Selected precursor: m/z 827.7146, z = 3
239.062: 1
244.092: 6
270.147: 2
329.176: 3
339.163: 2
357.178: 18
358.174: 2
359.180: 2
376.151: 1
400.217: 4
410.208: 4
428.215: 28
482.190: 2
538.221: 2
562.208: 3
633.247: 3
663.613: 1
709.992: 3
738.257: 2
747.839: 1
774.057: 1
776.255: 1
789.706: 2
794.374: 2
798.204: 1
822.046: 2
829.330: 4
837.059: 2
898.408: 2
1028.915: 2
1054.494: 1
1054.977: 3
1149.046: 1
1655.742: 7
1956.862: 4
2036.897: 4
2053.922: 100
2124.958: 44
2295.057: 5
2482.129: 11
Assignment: DAGLAPYDGETNADYNGPRPPYK
ID confidence: tentative
Competing matches: -
Precursor neutral mass: 2480.122 Da
Fragment assignments: b3 (244.092), b4-H2O (339.163), b4 (357.178), int. PPY (358.174), int. PYD (376.151), a5 (400.217), b5-H2O (410.208), b5 (428.215), parent-NH3^3 (822.046), y17 (1956.862), y18-NH3 (2036.897), y18 (2053.922), y19 (2124.958), y21 (2295.057)

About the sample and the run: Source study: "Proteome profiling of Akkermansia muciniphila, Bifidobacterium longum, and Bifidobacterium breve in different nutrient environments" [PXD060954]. Organism of origin: Akkermansia muciniphila ATCC BAA-835. The study asks how glycans shape growth and protein expression of Akkermansia muciniphila, Bifidobacterium breve and Bifidobacterium longum in monoculture and pairwise co-culture. Cultures were grown anaerobically for 24 h in BHI base medium alone or with glucose + N-acetylglucosamine, mucin or arabinoxylan, with three biological replicates each, and analysed by label-free proteomics. Sample conditions: strain: ATCC BAA-835; treatment: monoculture; medium: BHI base medium; material: cell pellet; time: 24 h. The digest was prepared with trypsin. Data were collected on timsTOF Pro.